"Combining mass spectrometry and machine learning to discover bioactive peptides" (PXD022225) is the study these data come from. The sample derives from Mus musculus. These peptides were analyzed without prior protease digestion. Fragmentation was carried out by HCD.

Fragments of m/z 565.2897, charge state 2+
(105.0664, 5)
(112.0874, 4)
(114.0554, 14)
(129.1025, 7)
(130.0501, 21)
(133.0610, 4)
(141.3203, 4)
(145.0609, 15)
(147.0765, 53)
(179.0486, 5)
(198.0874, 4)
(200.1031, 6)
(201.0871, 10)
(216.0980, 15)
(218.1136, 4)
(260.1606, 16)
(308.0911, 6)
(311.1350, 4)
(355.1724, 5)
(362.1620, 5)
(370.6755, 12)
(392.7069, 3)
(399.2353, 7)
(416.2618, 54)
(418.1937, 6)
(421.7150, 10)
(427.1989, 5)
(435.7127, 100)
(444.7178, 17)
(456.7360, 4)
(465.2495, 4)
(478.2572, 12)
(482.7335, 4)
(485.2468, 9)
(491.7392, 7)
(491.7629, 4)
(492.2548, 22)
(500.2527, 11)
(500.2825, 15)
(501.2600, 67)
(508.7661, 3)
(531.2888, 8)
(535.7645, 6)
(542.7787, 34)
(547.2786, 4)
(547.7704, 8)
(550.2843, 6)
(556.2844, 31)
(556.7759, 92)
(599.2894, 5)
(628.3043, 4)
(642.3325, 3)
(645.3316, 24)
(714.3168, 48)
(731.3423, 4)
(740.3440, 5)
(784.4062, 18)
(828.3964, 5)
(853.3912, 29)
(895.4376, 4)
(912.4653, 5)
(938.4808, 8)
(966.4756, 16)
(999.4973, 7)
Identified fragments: 147.0765 [y1] | 260.1606 [y2] | 416.2618 [y3] | 531.2888 [y4] | 645.3316 [y5] | 465.2495 [y7^2+] | 508.7661 [y8^2+] | 114.0554 [b1] | 201.0871 [b2] | 485.2468 [b4] | 599.2894 [b5] | 714.3168 [b6] | 435.7127 [b7^2+] | 492.2548 [b8^2+] | 130.0501 [y1-17] | 399.2353 [y3-17] | 628.3043 [y5-17] | 784.4062 [y6-17] | 392.7069 [y6-17^2+] | 912.4653 [y7-17] | 456.7360 [y7-17^2+] | 999.4973 [y8-17] | 500.2527 [y8-17^2+] | 311.1350 [b3-18] | 853.3912 [b7-17] | 427.1989 [b7-17^2+] | 966.4756 [b8-17] | 556.2844 [p-18^2+] | 556.7759 [p-17^2+] | 198.0874 [internal SQ-18] | 216.0980 [internal SQ] | 112.0874 [imm(R-17)]
Leading candidate: (ac)-ASQRNDRIQ - 99%
PTMs: acetylation on the N-terminus
Molecular formula: C44H76N18O17
Theoretical neutral mass: 1128.5636 Da
Precursor error: +1.1 ppm
Matched intensity: 68%
Precursor neutral mass: 1128.565 Da
Order taken from the database: Q3-R4